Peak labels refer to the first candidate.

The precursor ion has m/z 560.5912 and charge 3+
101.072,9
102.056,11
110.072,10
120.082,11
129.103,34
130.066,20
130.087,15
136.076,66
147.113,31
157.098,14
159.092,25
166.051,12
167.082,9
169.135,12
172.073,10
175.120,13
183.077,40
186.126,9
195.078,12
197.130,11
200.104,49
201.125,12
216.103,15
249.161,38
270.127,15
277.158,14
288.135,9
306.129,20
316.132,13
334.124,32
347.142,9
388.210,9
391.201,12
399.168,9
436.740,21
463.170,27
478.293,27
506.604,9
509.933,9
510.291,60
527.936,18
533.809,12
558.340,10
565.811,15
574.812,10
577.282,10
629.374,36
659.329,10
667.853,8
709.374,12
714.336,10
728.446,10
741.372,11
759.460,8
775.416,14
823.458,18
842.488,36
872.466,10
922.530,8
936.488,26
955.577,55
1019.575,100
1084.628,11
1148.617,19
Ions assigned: 175.120 [y1 +R], 577.282 [y4 +EWS], 714.336 [y5 +H], 659.329 [y10²⁺], 216.103 [y3-NH3²⁺], 102.056 [imm E], 110.072 [imm H], 159.092 [imm W]
Top candidate: NTM[+15.9949]TLLEM[+15.9949]HEWSR (fairly high)
PTMs: oxidation on M3 and oxidation on M8; Matched intensity: 8%; Cleavages seen: 4 of 12; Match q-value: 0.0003; From protein: Folylpolyglutamate synthase (MET7, Q08645); Residues: 96-108; Neutral mass: 1678.752 Da

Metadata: The sample was taken from Saccharomyces cerevisiae. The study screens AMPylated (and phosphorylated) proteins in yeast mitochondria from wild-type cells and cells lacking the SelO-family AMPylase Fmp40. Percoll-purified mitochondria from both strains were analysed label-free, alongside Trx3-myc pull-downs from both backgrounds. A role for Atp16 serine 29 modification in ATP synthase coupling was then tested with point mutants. Sample details: material: mitochondria; genotype: fmp40 deletion; method: Orbitrap Exploris 480, DDA positive mode. enzyme=trypsin. The peptide ions were fragmented by HCD.